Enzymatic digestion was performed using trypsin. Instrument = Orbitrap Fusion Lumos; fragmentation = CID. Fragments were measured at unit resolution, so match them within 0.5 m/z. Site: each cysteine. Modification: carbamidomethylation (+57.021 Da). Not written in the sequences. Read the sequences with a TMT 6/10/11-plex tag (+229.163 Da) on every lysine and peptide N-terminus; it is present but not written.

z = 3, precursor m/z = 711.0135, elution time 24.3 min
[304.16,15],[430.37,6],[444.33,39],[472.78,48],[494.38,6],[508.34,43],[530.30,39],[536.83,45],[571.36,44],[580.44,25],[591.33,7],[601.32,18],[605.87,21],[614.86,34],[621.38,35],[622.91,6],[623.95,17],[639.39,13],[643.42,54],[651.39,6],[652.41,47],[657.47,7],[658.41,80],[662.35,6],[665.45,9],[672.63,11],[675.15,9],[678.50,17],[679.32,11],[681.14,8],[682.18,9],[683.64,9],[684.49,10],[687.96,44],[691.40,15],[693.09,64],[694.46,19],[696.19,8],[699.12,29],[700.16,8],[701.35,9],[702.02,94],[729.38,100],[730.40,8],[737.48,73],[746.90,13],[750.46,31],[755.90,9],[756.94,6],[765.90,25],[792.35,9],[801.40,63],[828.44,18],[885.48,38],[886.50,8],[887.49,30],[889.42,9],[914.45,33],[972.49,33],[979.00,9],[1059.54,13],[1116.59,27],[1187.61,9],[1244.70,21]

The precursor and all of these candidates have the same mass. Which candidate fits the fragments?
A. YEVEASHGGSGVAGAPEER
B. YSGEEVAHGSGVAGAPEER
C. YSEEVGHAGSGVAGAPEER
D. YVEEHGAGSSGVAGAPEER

D; YVEEHGAGSSGVAGAPEER.

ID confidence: 0.99
Fragment assignments:
304.16,y2
530.30,y4
601.32,y5
658.41,y6
729.38,y7
828.44,y8
885.48,y9
972.49,y10
1059.54,y11
1116.59,y12
1187.61,y13
1244.70,y14
622.91,y14 2+
691.40,y15 2+
755.90,y16 2+
621.38,b3
750.46,b4
887.49,b5
444.33,b5 2+
472.78,b6 2+
508.34,b7 2+
536.83,b8 2+
623.95,b10 2+
652.41,b11 2+
702.02,b12 2+
737.48,b13 2+
765.90,b14 2+
801.40,b15 2+
914.45,b17 2+
979.00,b18 2+
746.90,y16-H2O 2+
571.36,b9-H2O 2+
643.42,b11-H2O 2+
693.09,b12-H2O 2+
580.44,b9 2+ or y18 3+
730.40,y7 isotope
886.50,y9 isotope